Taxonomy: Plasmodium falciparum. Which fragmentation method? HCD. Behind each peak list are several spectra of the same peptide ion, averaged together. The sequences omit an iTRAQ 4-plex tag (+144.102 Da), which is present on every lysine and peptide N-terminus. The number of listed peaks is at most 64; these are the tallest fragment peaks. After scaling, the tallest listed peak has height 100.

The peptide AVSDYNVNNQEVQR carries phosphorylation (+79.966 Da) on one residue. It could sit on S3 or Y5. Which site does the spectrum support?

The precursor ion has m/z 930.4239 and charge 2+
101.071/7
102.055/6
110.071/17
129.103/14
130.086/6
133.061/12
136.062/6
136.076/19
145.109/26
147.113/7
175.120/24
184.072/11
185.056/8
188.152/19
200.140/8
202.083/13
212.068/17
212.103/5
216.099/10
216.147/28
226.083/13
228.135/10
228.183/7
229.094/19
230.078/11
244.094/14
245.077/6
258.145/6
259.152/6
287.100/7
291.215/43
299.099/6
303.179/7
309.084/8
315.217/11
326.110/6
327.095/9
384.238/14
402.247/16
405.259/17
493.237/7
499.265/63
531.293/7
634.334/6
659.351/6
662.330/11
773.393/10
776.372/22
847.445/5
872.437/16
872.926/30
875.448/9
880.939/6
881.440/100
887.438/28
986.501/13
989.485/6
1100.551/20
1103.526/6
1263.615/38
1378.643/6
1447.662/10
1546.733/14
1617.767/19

Modified at S3: AVS[+79.9663]DYNVNNQEVQR. The assignment to S3 agrees with y10 at 1263.615 and y11 at 1378.643, while the assignment to Y5 does not.

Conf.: 0.99
Annotated peaks: 101.071 imm. Q, 102.055 imm. E, 136.076 imm. Y, 145.109 intact tag, 175.120 y1, 188.152 a1, 200.140 VQ-28 internal, 216.147 b1, 228.135 VQ internal, 229.094 NN internal, 303.179 y2, 315.217 b2, 384.238 b3-98, 402.247 y3, 499.265 b4-98, 531.293 y4, 659.351 y5, 662.330 b5-98, 773.393 y6, 776.372 b6-98, 875.448 b7-98, 881.440 prec-98^2+, 887.438 y7, 986.501 y8, 989.485 b8-98, 1100.551 y9, 1103.526 b9-98, 1263.615 y10, 1378.643 y11, 1447.662 y12-98, 1546.733 y13-98